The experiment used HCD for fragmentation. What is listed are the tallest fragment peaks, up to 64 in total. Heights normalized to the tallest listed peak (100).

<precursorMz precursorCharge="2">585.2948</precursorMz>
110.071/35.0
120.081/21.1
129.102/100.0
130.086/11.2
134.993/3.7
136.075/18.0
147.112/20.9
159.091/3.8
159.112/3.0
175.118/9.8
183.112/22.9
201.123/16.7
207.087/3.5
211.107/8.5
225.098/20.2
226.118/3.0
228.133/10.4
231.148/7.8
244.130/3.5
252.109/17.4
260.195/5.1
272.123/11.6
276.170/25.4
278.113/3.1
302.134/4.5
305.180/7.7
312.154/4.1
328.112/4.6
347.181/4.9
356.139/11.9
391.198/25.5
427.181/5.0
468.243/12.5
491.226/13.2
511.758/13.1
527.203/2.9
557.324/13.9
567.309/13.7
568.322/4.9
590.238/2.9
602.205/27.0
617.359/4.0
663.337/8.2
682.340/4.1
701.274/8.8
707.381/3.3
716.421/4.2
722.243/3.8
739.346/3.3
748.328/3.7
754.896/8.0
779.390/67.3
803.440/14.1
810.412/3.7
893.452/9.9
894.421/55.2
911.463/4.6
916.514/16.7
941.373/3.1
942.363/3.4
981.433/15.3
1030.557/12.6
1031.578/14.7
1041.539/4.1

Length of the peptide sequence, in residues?
Its length is 10 residues.

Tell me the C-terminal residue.
Lysine, written K.

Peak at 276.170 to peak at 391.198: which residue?
gap=115.028; residue=aspartate (D); residue mass=115.027

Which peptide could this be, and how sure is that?
FKDPDVYSAK
Confidence: 99%

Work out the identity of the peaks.
129.10 is y1-H2O; 779.39 is y7; 894.42 is y8; 391.20 is b3; 276.17 is b2; 120.08 is immonium F; 147.11 is y1; 136.08 is immonium Y; 201.12 is y2-NH3; 567.31 is y5; 511.76 is y9^2; 468.24 is y4; 130.09 is y1-NH3; 305.18 is y3; 427.18 is int DPDV; 328.11 is int DPD; 682.34 is y6; 312.15 is int PDV

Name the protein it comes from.
Carbohydrate sulfotransferase 10 (CHST10, O43529), residues 29 to 38.